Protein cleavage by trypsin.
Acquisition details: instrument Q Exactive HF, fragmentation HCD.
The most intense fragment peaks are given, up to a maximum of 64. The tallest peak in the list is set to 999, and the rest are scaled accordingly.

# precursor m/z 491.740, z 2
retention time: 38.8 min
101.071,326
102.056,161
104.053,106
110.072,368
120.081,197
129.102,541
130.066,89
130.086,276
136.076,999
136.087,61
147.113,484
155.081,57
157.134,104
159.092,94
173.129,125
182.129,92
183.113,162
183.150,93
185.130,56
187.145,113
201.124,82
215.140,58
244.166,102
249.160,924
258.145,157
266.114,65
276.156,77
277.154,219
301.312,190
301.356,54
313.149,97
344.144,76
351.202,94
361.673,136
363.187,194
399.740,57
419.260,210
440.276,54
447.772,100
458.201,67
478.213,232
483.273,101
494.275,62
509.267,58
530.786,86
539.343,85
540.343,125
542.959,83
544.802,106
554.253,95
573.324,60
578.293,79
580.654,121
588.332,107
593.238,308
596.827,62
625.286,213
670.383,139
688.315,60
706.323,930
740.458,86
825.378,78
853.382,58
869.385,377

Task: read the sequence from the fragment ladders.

In neutral form, the 2+ precursor at m/z 491.740 has a mass of 981.465 Da.

We read the y series from the C-terminus, starting from water plus a proton (19.018):
y1 147.113: +128.095 = K
y2 276.156: +129.043 = E
y3 363.187: +87.031 = S
y4 478.213: +115.026 = D
y5 593.238: +115.025 = D
y6 706.323: +113.085 = L/I
y7 869.385: +163.062 = Y
MH+ - last y ion: 113.09 = L/I

Answer: the peptide is LYLDDSEK, with calculated mass 981.465 Da. Caveat: nothing in these steps tells L from I.

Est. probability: 99%
Peak assignments:
- 136.076: Imm-Y
- 706.323: y6
- 249.160: a2
- 129.102: y1-H2O
- 147.113: y1
- 869.385: y7
- 593.238: y5
- 130.086: y1-NH3
- 478.213: y4
- 277.154: b2
- 363.187: y3
- 102.056: Imm-E
- 258.145: y2-H2O
- 276.156: y2
- 344.144: internal LDD
- 688.315: y6-H2O